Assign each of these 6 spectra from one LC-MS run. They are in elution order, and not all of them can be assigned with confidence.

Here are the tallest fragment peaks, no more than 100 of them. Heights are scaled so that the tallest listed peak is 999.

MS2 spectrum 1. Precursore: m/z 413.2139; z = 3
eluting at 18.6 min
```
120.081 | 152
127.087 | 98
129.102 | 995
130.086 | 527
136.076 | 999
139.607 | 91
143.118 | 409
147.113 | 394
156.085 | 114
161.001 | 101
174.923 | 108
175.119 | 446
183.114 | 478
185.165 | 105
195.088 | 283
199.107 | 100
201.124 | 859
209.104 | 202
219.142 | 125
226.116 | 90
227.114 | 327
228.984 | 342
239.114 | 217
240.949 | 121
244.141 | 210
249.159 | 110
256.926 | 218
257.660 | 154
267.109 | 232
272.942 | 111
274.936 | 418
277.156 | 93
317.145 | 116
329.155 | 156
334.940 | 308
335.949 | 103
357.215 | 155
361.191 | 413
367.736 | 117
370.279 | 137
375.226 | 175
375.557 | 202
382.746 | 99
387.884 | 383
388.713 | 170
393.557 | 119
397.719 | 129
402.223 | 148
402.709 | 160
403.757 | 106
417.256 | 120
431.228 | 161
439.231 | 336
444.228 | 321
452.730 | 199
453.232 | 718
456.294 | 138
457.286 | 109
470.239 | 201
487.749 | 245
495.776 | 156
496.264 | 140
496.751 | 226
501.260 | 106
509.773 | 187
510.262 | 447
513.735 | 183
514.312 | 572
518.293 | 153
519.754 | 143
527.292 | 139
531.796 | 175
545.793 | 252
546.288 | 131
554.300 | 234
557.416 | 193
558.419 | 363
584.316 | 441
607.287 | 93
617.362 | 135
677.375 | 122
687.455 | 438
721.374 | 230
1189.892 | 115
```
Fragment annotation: nothing assigned
Hits: unidentified

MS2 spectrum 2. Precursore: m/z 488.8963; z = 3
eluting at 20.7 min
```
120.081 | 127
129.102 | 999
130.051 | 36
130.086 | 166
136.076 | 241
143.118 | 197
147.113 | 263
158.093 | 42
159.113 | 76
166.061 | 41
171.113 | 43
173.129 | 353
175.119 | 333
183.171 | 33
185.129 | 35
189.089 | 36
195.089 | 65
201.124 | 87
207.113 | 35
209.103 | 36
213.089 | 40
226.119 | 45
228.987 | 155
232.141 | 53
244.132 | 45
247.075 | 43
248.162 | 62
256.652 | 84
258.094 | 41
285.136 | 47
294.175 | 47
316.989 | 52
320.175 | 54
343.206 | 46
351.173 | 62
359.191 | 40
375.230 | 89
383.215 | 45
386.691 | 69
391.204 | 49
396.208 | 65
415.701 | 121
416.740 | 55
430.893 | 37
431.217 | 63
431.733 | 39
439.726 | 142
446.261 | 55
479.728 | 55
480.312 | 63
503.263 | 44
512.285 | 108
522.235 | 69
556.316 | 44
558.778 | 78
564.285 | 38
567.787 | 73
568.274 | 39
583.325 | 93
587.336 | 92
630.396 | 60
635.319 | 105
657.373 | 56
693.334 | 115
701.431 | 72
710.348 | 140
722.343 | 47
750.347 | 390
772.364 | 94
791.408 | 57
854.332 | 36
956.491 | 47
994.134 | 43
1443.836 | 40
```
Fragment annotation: nothing assigned
Hits: no peptide assigned

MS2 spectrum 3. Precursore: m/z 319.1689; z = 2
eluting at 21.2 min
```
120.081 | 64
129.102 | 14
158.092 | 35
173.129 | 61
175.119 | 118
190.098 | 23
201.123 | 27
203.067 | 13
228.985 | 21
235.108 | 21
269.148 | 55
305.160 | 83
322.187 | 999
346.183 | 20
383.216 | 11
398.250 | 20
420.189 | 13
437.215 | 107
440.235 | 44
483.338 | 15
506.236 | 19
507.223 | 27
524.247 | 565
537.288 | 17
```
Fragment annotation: nothing assigned
Hits: not identified

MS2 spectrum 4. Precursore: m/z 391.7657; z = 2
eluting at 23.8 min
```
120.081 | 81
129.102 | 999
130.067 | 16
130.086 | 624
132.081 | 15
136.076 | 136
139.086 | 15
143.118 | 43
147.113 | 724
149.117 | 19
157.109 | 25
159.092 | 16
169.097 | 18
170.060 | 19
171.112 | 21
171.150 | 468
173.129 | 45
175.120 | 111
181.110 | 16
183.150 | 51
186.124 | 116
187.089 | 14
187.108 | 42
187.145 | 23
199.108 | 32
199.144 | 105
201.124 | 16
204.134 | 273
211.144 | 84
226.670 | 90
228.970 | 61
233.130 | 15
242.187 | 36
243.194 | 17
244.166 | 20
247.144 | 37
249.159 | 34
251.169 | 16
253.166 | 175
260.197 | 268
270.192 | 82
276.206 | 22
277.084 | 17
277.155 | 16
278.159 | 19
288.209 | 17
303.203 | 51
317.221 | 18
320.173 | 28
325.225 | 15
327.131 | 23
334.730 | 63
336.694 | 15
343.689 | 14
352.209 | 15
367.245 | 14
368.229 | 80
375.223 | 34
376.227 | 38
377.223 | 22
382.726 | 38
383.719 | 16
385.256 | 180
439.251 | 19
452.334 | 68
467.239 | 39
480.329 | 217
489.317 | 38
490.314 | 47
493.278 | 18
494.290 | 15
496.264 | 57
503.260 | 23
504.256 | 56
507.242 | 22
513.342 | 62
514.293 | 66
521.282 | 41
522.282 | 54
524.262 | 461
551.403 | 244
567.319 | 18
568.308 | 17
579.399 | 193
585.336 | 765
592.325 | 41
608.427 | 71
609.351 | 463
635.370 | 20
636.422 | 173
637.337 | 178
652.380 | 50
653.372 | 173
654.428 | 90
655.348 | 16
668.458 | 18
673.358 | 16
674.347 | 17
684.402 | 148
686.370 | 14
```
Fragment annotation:
147.113  y1 +K
204.134  y2 +G
303.203  y3 +V
513.342  y5 +PL
270.192  b2 +RI
367.245  b3 +P
480.329  b4 +L
579.399  b5 +V
636.422  b6 +G
129.102  y1-H2O
130.086  y1-NH3
186.124  y2-H2O
187.108  y2-NH3
253.166  b2-NH3
452.334  a4
551.403  a5
608.427  a6
Hits:
#1 RIPLVGK (tentative, 60%)

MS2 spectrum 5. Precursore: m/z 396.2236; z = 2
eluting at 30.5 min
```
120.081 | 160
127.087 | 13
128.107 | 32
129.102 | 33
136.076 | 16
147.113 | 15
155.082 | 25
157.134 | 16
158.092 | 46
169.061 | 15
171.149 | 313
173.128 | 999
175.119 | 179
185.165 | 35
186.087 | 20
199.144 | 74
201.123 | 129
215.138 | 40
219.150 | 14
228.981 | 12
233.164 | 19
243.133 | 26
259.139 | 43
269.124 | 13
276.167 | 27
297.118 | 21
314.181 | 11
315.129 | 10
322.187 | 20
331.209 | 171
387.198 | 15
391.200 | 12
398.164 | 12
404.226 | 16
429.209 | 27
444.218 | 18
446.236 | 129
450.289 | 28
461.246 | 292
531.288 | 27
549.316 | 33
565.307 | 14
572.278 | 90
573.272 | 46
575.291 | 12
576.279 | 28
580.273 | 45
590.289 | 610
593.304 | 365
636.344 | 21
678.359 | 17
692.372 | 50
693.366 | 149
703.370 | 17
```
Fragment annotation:
175.119  y1 +R
331.209  y3 +GV
446.236  y4 +D
593.304  y5 +F
692.372  y6 +V
199.144  b2 +VV
158.092  y1-NH3
314.181  y3-NH3
429.209  y4-NH3
575.291  y5-H2O
576.279  y5-NH3
171.149  a2
120.081  imm F
Hits:
#1 VVFDGVR (fairly confident, 95%)
PTMs: none
Elemental formula: C36H58N10O10
Mass error: -1.4 ppm
Cleavages seen: 5 of 6

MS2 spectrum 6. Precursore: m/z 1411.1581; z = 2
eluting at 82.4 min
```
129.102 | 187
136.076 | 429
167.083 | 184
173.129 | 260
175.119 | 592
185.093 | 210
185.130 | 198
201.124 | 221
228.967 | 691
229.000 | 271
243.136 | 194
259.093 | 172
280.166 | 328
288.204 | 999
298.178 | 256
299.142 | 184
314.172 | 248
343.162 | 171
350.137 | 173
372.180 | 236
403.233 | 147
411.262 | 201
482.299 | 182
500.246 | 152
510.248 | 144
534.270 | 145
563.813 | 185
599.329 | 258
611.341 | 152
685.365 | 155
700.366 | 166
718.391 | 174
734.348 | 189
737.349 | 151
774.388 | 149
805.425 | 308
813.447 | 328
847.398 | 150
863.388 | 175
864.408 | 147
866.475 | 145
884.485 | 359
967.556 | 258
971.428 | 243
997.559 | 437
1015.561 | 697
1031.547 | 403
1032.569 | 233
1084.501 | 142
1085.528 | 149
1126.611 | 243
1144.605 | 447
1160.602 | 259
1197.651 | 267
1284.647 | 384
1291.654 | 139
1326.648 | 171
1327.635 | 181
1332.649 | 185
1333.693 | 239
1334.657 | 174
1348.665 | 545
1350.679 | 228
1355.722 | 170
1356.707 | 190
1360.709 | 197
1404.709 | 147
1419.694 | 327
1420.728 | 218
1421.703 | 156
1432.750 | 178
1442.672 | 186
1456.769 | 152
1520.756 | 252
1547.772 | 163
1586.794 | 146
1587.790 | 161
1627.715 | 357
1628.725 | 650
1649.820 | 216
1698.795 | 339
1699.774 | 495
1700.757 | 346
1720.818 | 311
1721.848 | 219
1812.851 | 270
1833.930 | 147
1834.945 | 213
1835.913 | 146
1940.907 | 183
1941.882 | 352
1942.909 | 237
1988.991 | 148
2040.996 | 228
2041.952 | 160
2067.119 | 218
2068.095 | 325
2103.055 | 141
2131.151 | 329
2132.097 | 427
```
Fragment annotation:
175.119  y1 +R
510.248  y4 +FGM
1084.501  y9
1627.715  y14
1940.907  y17 +ELA
864.408  b7-NH3
1720.818  b15-NH3
299.142  a2
136.076  imm Y
1628.725  y14 13C
Hits:
#1 YYLDNLVELAGEDLEITAC[Carbamidomethyl]EFGMR (tentative, 50%)

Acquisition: Conditions of this sample: organism: Metallosphaera javensis; material: whole cells; treatment: none (host monoculture). Cleaved with trypsin. Precursors were fragmented using HCD; instrument: Orbitrap Exploris 480.